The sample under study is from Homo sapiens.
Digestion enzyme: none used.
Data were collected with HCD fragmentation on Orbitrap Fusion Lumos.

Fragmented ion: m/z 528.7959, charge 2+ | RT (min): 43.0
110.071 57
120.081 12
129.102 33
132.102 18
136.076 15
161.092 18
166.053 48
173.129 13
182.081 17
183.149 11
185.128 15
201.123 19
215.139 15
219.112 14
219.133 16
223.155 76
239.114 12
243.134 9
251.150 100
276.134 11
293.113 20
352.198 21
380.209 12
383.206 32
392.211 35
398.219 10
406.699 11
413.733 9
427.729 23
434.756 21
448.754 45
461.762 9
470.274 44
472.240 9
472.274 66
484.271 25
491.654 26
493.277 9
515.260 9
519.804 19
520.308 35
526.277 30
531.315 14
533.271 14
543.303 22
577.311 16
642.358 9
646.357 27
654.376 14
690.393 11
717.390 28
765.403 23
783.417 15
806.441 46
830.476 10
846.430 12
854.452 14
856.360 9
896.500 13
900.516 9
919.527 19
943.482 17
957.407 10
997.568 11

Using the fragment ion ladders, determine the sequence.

The precursor sits at m/z 528.7959 with charge 2+, so the neutral mass is 1055.577 Da.

y series, C-terminal end first, starting from the mass of water plus a proton (19.018):
y2 161.092: +142.074 = tentatively A + A
y ion 531.315: +370.223 = a gap, not read here
y ion 806.441: +275.126 = a mass that would fit F + Q, or K + M(+15.99)
y ion 919.527: +113.086 = L/I
Gap from the last y ion to MH+: 137.06 = H

b ions: N-terminus first, starting mass one proton (1.007):
b2 251.150: +250.143 = a mass that would fit H + L/I
b3 398.219: +147.069 = F
b4 526.277: +128.058 = Q
b5 654.376: +128.099 = K
b6 783.417: +129.041 = E
b7 896.500: +113.083 = L/I
Step from the final b ion to the whole peptide (MH+ - H2O): 142.07 = tentatively A + A

Putting the steps together: HLFQKEL<142.074>. This is not a full sequence. I and L are not distinguished.

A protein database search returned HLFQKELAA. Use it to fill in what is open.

AA accounts for the 142.074 gap (calc. 142.074).
Calculated mass 1055.576 Da; observed 1055.577 Da.

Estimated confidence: 99%
Matched peaks: 161.092 -> y2, 531.315 -> y5, 806.441 -> y7, 919.527 -> y8, 251.150 -> b2, 398.219 -> b3, 526.277 -> b4, 654.376 -> b5, 783.417 -> b6, 392.211 -> b6²⁺, 896.500 -> b7, 448.754 -> b7²⁺, 484.271 -> b8²⁺, 380.209 -> b3-H2O, 765.403 -> b6-H2O, 383.206 -> b6-H2O²⁺, 223.155 -> a2, 185.128 -> int LA, 215.139 -> int EL-CO, 243.134 -> int EL, 276.134 -> int FQ, 533.271 -> int FQKE, 110.071 -> imm H, 120.081 -> imm F